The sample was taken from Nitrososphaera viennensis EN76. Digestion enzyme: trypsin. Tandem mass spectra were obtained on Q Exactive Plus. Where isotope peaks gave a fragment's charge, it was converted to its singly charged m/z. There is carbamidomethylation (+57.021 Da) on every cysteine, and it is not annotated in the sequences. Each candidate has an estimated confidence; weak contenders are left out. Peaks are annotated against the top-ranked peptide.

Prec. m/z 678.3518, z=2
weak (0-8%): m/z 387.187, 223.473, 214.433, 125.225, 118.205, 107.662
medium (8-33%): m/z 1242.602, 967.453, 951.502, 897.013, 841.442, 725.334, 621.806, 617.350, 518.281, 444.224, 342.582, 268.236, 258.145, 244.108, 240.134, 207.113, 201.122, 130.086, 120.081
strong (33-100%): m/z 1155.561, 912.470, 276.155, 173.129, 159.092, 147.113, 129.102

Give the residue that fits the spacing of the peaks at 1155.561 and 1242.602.
The match is serine (S): gap 87.041, residue mass 87.032.

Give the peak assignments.
y1-H2O	129.10
imm. W	159.09
y8	912.47
y1	147.11
y2	276.16
a2	173.13
y10	1155.56
y11 2+	621.81
b3	258.15
y11	1242.60
b3-H2O	240.13
y7	841.44
y1-NH3	130.09
y4	518.28
b2	201.12
b4	444.22
y5	617.35
b9	951.50
internal GW	244.11
y3-H2O	387.19

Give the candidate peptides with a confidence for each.
ISGWASHVIEEK
P(correct): 0.99